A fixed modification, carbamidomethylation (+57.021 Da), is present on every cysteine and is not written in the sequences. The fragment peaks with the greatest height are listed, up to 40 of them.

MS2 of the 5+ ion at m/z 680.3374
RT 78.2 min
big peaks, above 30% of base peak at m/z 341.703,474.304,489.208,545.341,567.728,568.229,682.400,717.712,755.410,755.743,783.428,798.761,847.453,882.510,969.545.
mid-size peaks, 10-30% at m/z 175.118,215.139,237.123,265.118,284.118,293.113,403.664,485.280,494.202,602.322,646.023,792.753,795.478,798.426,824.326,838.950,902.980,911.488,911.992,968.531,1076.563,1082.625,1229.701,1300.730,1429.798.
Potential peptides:
1. KRS(+79.97)DSSTYELDTIQQHQAFLSSLHASVLR (35%)
2. KRSDS(+79.97)STYELDTIQQHQAFLSSLHASVLR (30%)
3. KRSDSS(+79.97)TYELDTIQQHQAFLSSLHASVLR (15%)
4. KRSDSST(+79.97)YELDTIQQHQAFLSSLHASVLR (10%)
Protein: Membrane-associated phosphatidylinositol transfer protein 2 (Pitpnm2, Q6ZPQ6); Location: 650-678; Organism: Mus musculus; Observed mass: 3396.651 Da
Fragment ions under the best match: 175.12 y1, 215.14 internal-TI, 237.12 internal-TY-CO, 265.12 internal-TY, 284.12 b4^2, 293.11 internal-YE, 341.70 y6^2, 474.30 y4, 485.28 y9^2, 494.20 b8-H2O^2, 545.34 y5, 567.73 b9^2, 568.23 b9^2+i, 682.40 y6, 717.71 y19^3, 755.41 y20^3, 755.74 y20^3+i, 783.43 y14^2, 795.48 y7, 798.43 y21^3, 798.76 y21^3+i, 824.33 b7-H2O, 838.95 y15-NH3^2, 847.45 y15^2, 882.51 y8, 902.98 y16-NH3^2, 911.49 y16^2, 911.99 y16^2+i, 969.55 y9, 1082.63 y10, 1229.70 y11, 1300.73 y12

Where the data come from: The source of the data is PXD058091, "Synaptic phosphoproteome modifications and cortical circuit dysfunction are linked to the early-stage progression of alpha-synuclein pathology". The biological material was derived from Mus musculus. Sample details: strain: C57; material: sensorimotor cortex homogenate; treatment: alpha-synuclein preformed fibrils; time: 3 months post-injection; extract: phosphopeptide enrichment (PolyMAC). Proteolysis: trypsin. MS instrument: Orbitrap Fusion Lumos | fragmentation: HCD.